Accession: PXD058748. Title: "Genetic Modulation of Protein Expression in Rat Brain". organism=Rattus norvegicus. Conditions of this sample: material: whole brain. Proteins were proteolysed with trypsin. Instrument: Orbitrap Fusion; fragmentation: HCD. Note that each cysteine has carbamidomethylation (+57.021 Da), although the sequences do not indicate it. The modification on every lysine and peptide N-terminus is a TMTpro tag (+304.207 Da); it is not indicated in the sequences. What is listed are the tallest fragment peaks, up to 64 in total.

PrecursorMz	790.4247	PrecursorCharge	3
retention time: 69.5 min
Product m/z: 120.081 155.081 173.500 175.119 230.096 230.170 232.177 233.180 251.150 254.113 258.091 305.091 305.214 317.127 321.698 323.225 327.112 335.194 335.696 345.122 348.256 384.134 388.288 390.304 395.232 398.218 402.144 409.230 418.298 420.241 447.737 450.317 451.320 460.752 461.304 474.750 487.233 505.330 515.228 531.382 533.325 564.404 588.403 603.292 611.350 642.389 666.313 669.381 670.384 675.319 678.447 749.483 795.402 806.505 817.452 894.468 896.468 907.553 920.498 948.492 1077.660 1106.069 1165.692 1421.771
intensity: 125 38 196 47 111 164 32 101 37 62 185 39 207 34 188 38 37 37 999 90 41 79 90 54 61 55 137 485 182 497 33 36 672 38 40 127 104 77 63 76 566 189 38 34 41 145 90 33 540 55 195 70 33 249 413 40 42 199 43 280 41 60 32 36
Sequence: DIHFMPCSGLTGANLK
Confidence in the match: favoured, 80%
Next best: DIHFMPCSGLTGANIK (outside chance, 20%)
Mass alone cannot separate the I and L versions.
Neutral mass: 2368.252 Da
Labelled peaks (best match): 335.696 [b3 2+], 451.320 [y1], 533.325 [b2], 670.384 [b3], 420.241 [b1], 409.230 [b4 2+], 817.452 [b4], 948.492 [b5], 806.505 [y5], 305.214 [tag ion], 907.553 [y6], 678.447 [y3], 564.404 [y2], 258.091 [int PC], 642.389 [a3], 402.144 [int PCSG], 474.750 [b5 2+], 120.081 [imm(F)], 230.096 [int PC-CO], 345.122 [int PCS], 666.313 [b9-H2O 2+], 505.330 [a2], 749.483 [y4], 515.228 [int PCSGL], 675.319 [b9 2+], 398.218 [int IHF], 920.498 [a5], 1077.660 [y8], 305.091 [int CSG], 327.112 [int PCS-H2O], 251.150 [int IH], 1421.771 [y11], 603.292 [b7 2+]